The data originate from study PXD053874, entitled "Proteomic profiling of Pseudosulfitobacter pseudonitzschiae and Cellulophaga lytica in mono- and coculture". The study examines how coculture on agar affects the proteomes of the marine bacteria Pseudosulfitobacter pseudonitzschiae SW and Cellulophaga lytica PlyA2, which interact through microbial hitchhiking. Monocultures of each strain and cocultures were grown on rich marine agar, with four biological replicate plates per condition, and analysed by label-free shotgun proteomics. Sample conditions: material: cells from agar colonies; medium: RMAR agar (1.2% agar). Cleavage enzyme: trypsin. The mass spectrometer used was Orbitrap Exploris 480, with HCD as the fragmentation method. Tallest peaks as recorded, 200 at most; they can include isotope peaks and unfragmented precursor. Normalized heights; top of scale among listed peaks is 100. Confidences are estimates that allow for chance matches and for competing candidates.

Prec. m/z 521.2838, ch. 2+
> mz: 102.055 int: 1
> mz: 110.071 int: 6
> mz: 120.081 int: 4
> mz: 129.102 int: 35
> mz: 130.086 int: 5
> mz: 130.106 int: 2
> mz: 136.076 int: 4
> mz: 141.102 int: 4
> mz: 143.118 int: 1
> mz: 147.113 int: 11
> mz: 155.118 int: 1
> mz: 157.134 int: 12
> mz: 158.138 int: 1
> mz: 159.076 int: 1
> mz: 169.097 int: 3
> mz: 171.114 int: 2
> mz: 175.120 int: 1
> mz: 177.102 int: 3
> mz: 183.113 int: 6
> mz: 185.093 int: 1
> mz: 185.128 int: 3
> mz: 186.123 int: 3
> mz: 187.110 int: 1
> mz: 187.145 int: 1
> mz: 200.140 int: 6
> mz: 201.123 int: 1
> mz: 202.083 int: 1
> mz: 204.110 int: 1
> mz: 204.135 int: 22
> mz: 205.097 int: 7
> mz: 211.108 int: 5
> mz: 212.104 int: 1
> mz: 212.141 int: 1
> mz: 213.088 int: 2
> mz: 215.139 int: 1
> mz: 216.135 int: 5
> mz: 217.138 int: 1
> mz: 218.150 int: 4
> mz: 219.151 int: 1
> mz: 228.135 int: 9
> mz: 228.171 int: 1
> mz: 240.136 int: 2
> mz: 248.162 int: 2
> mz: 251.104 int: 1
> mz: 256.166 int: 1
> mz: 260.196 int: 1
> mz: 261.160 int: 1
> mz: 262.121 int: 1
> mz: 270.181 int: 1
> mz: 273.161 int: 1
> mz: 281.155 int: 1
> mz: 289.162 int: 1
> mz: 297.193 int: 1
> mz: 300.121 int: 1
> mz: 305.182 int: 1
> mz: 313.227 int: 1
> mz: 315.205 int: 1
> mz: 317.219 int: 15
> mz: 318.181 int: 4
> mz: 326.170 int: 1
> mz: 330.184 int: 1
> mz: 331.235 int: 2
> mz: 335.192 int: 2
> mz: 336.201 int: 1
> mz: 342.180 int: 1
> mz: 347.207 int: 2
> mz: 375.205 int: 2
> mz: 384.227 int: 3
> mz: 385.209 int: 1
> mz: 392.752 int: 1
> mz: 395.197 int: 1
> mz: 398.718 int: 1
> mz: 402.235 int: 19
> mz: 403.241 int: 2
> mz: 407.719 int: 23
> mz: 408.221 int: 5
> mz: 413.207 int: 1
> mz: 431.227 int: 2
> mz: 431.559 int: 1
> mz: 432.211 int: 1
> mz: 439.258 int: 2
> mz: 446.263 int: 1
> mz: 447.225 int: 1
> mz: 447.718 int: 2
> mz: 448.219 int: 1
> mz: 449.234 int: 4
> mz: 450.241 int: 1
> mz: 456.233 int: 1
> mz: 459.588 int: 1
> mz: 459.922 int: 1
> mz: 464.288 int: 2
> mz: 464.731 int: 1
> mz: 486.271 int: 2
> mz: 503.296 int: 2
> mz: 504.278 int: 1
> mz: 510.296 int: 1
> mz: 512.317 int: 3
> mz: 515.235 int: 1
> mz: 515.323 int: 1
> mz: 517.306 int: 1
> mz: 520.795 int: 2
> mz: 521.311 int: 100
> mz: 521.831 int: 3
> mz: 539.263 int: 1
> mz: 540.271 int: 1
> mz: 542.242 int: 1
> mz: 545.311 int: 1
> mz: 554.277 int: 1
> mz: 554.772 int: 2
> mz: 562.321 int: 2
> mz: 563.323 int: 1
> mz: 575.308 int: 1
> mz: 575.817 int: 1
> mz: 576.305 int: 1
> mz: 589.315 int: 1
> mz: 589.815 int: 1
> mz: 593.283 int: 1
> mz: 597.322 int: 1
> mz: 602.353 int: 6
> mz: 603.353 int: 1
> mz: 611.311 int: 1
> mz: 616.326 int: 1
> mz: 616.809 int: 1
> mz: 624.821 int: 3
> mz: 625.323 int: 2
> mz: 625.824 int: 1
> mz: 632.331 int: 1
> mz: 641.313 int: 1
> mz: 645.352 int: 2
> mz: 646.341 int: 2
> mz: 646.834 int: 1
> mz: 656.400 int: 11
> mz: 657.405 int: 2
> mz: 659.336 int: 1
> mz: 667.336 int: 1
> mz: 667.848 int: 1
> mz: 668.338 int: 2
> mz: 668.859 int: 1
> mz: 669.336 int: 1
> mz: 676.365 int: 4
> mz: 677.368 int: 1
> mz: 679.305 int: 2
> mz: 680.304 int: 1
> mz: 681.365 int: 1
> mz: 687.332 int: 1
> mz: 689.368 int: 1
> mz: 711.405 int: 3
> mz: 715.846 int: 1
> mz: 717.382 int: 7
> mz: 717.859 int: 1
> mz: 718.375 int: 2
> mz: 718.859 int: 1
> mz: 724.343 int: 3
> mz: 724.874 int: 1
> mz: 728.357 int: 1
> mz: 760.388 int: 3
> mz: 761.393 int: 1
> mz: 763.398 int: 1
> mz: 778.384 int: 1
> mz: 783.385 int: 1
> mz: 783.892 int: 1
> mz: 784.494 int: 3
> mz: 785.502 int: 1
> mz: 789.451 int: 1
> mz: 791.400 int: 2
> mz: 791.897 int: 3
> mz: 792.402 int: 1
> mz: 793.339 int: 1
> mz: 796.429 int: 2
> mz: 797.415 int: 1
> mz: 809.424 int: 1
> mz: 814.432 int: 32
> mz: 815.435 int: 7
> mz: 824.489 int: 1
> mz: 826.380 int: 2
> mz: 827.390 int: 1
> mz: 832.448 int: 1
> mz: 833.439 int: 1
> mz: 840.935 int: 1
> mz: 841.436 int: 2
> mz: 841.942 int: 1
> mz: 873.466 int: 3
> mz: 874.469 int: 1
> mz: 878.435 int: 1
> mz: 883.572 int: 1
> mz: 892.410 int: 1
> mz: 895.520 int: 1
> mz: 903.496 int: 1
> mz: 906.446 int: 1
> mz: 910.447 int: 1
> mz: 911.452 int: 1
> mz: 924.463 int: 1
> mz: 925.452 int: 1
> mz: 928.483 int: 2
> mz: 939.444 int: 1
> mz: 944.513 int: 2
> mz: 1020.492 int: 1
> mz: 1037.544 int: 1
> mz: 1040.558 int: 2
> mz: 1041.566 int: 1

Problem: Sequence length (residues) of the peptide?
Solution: Number of residues: 10.

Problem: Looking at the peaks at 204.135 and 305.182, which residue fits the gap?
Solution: The two peaks differ by 101.047; this matches threonine (T), residue mass 101.048.

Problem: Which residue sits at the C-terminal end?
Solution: Lysine (K).

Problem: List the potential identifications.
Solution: INPDSLPTGK 0.99

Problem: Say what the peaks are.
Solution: 147.11 (y1); 204.14 (y2); 305.18 (y3); 402.24 (y4); 515.32 (y5); 602.35 (y6); 717.38 (y7); 814.43 (y8); 407.72 (y8(2+)); 928.48 (y9); 228.14 (b2); 129.10 (y1-H2O); 130.09 (y1-NH3); 186.12 (y2-H2O); 187.11 (y2-NH3); 384.23 (y4-H2O); 385.21 (y4-NH3); 796.43 (y8-H2O); 398.72 (y8-H2O(2+)); 911.45 (y9-NH3); 456.23 (y9-NH3(2+)); 211.11 (b2-NH3); 878.44 (b9-NH3); 200.14 (a2); 297.19 (a3); 1041.57 (prec); 300.12 (PDS internal); 413.21 (PDSL internal); 130.11 (y1-H2O isotope); 403.24 (y4 isotope); 408.22 (y8(2+) isotope); 603.35 (y6 isotope); 815.44 (y8 isotope)
Likely interfering peptide: AISKVFGEHAHNININSTK/4 at m/z 520.78, with 185.13 (b2); 248.16 (y2); 335.19 (y3); 449.23 (y4); 562.32 (y5); 676.37 (y6); 789.45 (y7); 903.50 (y8); 1040.56 (b10)